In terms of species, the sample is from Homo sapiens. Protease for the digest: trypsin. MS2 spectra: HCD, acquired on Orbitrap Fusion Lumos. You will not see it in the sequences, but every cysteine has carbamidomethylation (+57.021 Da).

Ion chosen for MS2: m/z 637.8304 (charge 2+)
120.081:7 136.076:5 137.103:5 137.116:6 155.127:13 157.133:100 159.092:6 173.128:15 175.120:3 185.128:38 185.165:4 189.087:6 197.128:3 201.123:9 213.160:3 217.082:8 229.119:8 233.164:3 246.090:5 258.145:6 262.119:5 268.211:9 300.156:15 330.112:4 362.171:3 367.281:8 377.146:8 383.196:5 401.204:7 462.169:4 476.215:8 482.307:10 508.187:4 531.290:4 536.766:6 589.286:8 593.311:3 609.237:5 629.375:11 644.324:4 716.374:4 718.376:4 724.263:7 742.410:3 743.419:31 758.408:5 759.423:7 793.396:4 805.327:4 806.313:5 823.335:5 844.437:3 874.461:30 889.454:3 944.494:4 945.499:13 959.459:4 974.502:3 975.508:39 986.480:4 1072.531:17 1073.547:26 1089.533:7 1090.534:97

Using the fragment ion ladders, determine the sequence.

A neutral mass of 1273.646 Da follows from the precursor at m/z 637.8304 with charge 2+.

Reading from the C-terminal end, the y series starts at water plus a proton (19.018):
y1 155.127: +136.109 = K(+8.01)
y2 268.211: +113.084 = L/I
y3 367.281: +99.070 = V
y4 482.307: +115.026 = D
y5 629.375: +147.068 = F
y6 743.419: +114.044 = N
y7 874.461: +131.042 = M
y8 975.508: +101.047 = T
y9 1090.534: +115.026 = D
Final y -> MH+: 184.12 = possibly A + L/I (order not shown)

For the b series, read from the N-terminus and start from a proton (1.007):
b2 185.128: +184.121 = possibly A + L/I (order not shown)
b3 300.156: +115.028 = D
b4 401.204: +101.048 = T

Reading, N- to C-terminus: (184.121 Da)DTMNFDVLK(+8) (unresolved stretches are given as masses). Mass does not tell L from I, so L stands for either.

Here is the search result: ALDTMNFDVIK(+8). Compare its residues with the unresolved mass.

- AL: calculated 184.121, observed 184.121
The peptide's calculated mass is 1273.647 Da.

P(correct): 0.99
Ions assigned: 120.08: F immonium | 137.12: y(1)-H2O | 155.13: y(1) | 157.13: a(2) | 185.13: b(2) | 185.17: int(VI-CO) | 189.09: int(DT-CO) | 201.12: int(LD-CO) | 213.16: int(VI) | 217.08: int(DT) | 229.12: int(LD) | 246.09: int(MN) | 262.12: int(NF) | 268.21: y(2) | 300.16: b(3) | 362.17: int(FDV) | 367.28: y(3) | 377.15: int(NFD) | 383.20: b(4)-H2O | 401.20: b(4) | 462.17: int(DTMN) | 476.22: int(NFDV) | 482.31: y(4) | 508.19: int(MNFD) | 536.77: y(9)-H2O(2+) | 593.31: y(10)-H2O(2+) | 629.38: y(5) | 743.42: y(6) | 874.46: y(7) | 975.51: y(8) | 1072.53: y(9)-H2O | 1090.53: y(9)